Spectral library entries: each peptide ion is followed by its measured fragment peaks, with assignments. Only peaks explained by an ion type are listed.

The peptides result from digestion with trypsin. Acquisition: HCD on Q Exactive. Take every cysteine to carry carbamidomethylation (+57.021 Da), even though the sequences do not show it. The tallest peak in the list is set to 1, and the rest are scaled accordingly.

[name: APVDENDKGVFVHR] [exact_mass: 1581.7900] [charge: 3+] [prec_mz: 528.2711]
#m/z	intensità	assegnazione
120.081	0.26	imm. F
141.102	0.59	a2
169.097	0.38	b2
169.134	0.91	internal PV-CO
175.119	0.71	y1
197.129	0.41	internal PV
245.076	0.16	internal DE
295.151	0.12	y2-NH3
312.183	0.28	y2
411.248	0.31	y3
421.756	0.13	y7++
558.315	0.74	y4
600.808	0.11	y10++
657.386	0.26	y5
658.318	0.25	y11++
697.375	0.19	y6-NH3
707.860	0.24	y12++
714.405	1.00	y6
842.502	0.16	y7
957.523	0.13	y8
Est. probability: 0.99